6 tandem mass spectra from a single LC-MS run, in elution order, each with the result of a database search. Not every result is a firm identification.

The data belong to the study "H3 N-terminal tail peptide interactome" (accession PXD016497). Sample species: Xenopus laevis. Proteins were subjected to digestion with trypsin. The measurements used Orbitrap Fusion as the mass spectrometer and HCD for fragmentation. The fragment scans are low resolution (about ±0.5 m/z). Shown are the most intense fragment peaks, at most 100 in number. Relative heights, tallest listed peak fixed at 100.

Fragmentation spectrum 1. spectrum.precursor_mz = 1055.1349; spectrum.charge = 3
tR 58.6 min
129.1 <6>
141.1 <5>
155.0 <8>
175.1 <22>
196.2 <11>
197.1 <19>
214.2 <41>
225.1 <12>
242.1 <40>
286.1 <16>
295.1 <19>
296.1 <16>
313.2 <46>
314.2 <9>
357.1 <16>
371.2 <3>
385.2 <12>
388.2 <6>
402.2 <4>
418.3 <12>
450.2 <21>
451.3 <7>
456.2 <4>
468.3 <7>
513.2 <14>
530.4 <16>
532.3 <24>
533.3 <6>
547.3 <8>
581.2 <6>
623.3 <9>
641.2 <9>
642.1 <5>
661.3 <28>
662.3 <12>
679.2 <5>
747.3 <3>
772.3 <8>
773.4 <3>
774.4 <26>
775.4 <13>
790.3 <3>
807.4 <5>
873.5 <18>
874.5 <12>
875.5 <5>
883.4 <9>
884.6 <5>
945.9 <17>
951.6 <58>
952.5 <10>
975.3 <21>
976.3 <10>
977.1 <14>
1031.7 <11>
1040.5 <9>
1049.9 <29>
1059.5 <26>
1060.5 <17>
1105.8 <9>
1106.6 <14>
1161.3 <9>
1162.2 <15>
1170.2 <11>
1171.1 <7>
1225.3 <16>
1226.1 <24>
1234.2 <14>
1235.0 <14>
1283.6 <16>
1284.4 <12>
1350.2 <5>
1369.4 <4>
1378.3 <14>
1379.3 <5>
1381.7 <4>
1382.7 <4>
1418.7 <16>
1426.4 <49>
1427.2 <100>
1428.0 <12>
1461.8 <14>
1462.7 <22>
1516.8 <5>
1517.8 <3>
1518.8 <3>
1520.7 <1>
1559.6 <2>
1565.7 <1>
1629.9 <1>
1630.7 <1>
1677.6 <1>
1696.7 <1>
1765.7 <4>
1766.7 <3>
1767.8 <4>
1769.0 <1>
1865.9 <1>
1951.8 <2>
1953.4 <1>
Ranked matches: unassigned

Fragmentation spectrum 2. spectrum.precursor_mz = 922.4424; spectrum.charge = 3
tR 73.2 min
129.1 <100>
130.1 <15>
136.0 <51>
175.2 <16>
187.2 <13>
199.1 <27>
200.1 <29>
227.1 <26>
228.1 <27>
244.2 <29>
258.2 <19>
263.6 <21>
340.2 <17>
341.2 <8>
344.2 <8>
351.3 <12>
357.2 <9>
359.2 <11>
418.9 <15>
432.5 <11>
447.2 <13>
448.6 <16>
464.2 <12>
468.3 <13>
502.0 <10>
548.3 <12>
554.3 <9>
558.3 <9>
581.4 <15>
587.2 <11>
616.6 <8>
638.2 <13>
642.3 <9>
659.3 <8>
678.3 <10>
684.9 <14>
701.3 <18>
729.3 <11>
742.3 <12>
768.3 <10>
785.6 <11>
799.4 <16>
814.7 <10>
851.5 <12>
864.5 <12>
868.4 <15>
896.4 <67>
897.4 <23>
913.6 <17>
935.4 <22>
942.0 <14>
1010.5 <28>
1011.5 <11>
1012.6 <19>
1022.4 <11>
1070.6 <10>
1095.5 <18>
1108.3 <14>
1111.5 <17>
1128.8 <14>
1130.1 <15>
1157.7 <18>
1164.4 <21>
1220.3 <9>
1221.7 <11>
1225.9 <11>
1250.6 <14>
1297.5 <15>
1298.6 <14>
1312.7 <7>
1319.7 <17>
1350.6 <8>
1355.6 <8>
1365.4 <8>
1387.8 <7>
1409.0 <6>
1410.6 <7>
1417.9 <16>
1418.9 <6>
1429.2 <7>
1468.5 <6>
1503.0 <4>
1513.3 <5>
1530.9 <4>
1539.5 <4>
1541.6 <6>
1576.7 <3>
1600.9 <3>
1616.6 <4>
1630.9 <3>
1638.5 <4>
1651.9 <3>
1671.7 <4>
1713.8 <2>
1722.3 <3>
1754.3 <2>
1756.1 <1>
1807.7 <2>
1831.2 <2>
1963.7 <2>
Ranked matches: {"NIMEKEPAVTIEIDATNPGYDAW[+31.9898]R": "medium"}
Fragment annotation: 136.0 (immonium Y) | 175.2 (y1) | 200.1 (a2) | 228.1 (b2) | 359.2 (b3) | 447.2 (y3-17) | 464.2 (y3) | 678.3 (b12^2) | 742.3 (y5) | 799.4 (y6) | 896.4 (y7) | 897.4 (y7 isotope) | 913.6 (b8) | 935.4 (b17^2) | 1010.5 (y8) | 1011.5 (y8 isotope) | 1012.6 (b9 or b19^2) | 1111.5 (y9) | 1297.5 (y11) | 1298.6 (y11 isotope) | 1355.6 (b12) | 1410.6 (y12) | 1756.1 (b16)

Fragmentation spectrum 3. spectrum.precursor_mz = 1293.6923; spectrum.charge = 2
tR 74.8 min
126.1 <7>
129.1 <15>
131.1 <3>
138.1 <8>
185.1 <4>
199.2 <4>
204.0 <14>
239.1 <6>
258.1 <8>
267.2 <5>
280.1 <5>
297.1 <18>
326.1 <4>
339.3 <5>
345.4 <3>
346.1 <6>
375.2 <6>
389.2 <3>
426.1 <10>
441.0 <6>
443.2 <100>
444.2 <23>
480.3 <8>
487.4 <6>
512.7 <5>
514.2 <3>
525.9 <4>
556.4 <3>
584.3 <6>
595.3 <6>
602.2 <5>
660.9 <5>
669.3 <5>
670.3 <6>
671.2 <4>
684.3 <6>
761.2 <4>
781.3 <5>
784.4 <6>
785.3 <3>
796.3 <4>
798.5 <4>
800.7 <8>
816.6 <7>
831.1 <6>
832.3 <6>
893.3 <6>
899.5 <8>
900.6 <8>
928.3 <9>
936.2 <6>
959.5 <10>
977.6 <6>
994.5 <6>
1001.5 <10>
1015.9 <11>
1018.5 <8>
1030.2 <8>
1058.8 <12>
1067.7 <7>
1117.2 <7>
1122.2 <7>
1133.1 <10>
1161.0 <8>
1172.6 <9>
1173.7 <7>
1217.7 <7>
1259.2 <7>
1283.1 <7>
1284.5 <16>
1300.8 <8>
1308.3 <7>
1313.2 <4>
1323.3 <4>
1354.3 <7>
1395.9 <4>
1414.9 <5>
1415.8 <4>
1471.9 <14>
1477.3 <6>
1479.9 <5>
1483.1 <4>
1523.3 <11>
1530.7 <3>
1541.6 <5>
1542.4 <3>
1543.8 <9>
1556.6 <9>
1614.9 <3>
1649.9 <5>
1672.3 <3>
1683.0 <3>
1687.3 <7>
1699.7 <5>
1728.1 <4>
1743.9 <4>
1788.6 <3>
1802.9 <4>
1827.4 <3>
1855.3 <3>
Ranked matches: {"LLVEMEKSLEKGESIDDLIPAQK isolated at M+1": "high"}
Modified residues: none
Calculated monoisotopic mass: 2584.3670 Da
Intensity explained: 34%
Bonds covered: 9 of 22
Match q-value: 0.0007
Fragment annotation: 129.1 (y1-18) | 199.2 (a2) | 258.1 (y2-17) | 326.1 (b3) | 346.1 (y3) | 426.1 (y4-17) | 443.2 (y4) | 444.2 (y4 isotope) | 556.4 (y5) | 669.3 (y6) | 784.4 (y7) | 785.3 (y7 isotope) | 899.5 (y8) | 994.5 (y9-18) | 1172.6 (b10) | 1173.7 (b10 isotope) | 1284.5 (parent-18^2) | 1300.8 (b11) | 1556.6 (b14-17)

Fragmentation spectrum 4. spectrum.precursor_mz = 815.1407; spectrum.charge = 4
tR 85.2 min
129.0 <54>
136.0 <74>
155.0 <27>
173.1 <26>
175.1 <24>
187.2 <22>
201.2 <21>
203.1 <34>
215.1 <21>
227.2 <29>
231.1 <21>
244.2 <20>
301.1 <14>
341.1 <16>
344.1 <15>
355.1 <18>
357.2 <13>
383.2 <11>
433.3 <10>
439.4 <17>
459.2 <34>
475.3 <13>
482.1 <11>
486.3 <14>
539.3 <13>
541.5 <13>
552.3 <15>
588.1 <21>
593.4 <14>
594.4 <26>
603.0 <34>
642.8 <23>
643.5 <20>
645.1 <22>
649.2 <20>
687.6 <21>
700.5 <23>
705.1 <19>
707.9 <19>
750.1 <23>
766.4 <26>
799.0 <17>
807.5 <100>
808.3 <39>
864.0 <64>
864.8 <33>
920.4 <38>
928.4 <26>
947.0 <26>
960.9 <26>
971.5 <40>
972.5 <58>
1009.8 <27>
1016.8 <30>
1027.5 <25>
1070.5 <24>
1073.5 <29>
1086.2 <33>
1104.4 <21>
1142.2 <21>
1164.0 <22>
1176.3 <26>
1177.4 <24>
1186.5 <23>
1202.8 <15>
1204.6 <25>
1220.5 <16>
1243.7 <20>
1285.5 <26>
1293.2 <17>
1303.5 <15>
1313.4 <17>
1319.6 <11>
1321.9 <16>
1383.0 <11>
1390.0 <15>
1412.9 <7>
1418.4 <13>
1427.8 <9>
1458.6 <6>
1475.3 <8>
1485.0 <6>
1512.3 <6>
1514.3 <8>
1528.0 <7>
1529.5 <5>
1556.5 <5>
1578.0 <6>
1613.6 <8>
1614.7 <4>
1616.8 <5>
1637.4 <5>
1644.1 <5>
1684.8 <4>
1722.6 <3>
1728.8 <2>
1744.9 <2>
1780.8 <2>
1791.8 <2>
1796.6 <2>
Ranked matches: {"VMDDGMRSPNVTILLGENGWVEHMDNGIR isolated at M+2": "high"}
Modified residues: none
Calculated monoisotopic mass: 3254.5271 Da
Intensity explained: 29%
Bonds covered: 18 of 28
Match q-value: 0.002
Fragment annotation: 173.1 (y3^2) | 175.1 (y1) | 203.1 (a2) | 231.1 (b2) | 459.2 (y4) | 486.3 (y8^2 or b9-18^2) | 552.3 (b10^2) | 649.2 (b6) | 705.1 (y6) | 807.5 (y14^2) | 864.0 (y15^2) | 920.4 (y16^2) | 971.5 (y8) | 1027.5 (y18^2) | 1070.5 (y9) | 1285.5 (b12-18) | 1303.5 (b12) | 1313.4 (y11) | 1427.8 (y12) | 1485.0 (b27^2) | 1556.5 (y13) | 1613.6 (y14) | 1614.7 (y14 isotope)

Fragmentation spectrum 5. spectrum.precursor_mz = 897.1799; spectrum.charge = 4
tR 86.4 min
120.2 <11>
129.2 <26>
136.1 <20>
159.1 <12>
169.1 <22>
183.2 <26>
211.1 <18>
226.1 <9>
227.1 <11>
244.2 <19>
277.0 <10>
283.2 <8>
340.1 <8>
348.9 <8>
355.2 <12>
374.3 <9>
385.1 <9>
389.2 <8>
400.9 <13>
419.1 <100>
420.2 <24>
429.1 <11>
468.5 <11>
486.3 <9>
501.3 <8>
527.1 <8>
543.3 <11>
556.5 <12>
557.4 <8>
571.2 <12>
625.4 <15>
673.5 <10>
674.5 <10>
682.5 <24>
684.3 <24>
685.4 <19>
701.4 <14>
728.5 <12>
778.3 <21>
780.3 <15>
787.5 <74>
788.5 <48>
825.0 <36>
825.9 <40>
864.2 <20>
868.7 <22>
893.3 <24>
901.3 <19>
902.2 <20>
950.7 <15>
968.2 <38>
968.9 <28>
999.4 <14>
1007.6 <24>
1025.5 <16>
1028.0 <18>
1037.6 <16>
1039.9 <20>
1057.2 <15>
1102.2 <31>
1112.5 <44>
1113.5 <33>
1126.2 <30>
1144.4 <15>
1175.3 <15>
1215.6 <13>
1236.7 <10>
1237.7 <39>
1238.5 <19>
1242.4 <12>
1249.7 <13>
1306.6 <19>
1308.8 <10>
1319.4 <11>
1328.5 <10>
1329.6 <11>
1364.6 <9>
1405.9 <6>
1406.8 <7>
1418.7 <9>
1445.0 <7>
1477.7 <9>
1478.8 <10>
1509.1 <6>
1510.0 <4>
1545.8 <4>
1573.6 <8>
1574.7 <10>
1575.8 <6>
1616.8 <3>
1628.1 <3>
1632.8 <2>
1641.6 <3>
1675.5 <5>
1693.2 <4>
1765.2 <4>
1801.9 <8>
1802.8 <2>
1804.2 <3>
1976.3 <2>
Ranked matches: {"LPAWTDPHGHPPYGAADLDPLGGHSGGMVFDPFR isolated at M+1": "high"}
Modified residues: none
Calculated monoisotopic mass: 3583.6732 Da
Intensity explained: 42%
Bonds covered: 13 of 33
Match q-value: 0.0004
Fragment annotation: 136.1 (immonium Y) | 159.1 (immonium W) | 183.2 (a2) | 211.1 (b2) | 419.1 (y3) | 420.2 (y3 isotope) | 625.4 (y11^2) | 682.5 (y13^2) | 684.3 (b6) | 780.3 (y6) | 787.5 (y15^2) | 825.0 (y24^3 or b24^3) | 825.9 (b16-18^2) | 968.2 (y28^3 or y8) | 968.9 (b29^3) | 1007.6 (y9-18) | 1025.5 (y9) | 1039.9 (y30^3) | 1102.2 (y31^3) | 1112.5 (y10 or b10) | 1306.6 (y12 or b12) | 1509.1 (y29^2) | 1574.7 (b31-18^2) | 1801.9 (y17) | 1802.8 (y17 isotope)

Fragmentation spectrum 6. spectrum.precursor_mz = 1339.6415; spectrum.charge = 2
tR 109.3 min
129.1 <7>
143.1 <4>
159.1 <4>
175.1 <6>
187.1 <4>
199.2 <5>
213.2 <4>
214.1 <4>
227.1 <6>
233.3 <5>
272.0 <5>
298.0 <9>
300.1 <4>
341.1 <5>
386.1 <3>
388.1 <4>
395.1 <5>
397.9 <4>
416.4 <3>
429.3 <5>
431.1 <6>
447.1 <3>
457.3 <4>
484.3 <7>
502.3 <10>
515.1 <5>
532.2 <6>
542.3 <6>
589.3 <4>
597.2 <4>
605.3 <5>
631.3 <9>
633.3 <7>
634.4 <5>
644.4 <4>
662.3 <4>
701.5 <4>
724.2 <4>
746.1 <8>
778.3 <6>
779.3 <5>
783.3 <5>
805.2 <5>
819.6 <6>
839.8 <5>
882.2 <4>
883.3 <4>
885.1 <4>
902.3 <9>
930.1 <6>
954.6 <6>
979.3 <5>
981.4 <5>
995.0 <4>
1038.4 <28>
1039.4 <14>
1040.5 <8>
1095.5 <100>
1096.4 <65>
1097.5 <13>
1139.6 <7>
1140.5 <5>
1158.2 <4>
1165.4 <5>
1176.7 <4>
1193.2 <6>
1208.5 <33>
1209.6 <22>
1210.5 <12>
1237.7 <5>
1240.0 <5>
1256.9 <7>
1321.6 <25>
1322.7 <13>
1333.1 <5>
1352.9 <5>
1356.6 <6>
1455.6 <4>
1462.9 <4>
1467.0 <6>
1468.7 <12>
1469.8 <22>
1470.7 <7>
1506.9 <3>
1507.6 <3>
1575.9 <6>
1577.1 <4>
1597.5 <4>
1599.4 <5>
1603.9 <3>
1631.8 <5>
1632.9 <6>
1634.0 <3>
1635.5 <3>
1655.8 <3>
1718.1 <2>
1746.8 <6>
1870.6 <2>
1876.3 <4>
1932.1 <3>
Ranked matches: {"ITTDEWGENYFLIGPYFENNVR isolated at M+1": "fairly high"}
Modified residues: none
Calculated monoisotopic mass: 2676.2496 Da
Intensity explained: 51%
Bonds covered: 12 of 21
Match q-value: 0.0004
Fragment annotation: 159.1 (immonium W) | 175.1 (y1) | 187.1 (a2) | 298.0 (b3-18) | 388.1 (y3) | 431.1 (b4) | 484.3 (y4-18) | 502.3 (y4) | 532.2 (a5) | 542.3 (b5-18) | 631.3 (y5) | 778.3 (y6) | 1038.4 (y8) | 1039.4 (y8 isotope) | 1095.5 (y9) | 1096.4 (y9 isotope) | 1208.5 (y10) | 1321.6 (y11) | 1322.7 (y11 isotope) | 1356.6 (b11) | 1468.7 (y12) | 1469.8 (b12) | 1470.7 (b12 isotope) | 1631.8 (y13)